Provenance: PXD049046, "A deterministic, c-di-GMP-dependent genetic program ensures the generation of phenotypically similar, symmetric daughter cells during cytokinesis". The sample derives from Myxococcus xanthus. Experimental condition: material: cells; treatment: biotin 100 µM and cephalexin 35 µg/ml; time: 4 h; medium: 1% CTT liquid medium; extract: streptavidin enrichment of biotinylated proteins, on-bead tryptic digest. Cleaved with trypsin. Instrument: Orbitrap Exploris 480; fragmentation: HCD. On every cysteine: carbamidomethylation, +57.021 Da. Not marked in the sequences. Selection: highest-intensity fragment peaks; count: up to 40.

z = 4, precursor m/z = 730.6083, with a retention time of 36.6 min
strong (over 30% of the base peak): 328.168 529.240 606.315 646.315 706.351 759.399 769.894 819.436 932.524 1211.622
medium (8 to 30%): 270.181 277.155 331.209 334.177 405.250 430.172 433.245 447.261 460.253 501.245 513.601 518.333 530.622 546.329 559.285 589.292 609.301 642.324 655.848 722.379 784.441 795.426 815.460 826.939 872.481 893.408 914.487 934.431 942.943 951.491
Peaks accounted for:
ion	m/z
y3 +VGR	331.209
y4 +E	460.253
y5 +E	589.292
y6 +G	646.315
y7 +I	759.399
y8 +L	872.481
b16++	893.408
b17++ +V	942.943
b6-H2O	609.301
b7-H2O	722.379
b17-NH3++	934.431
int YLIG	447.261
Putative peptide: EALNQALAEEMERDANVYLIGEEVGR
Match probability: 90%
PTMs: none
Chemical formula: C123H199N35O45S
Theoretical neutral mass: 2918.4080 Da
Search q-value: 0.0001
Measured neutral mass: 2918.404 Da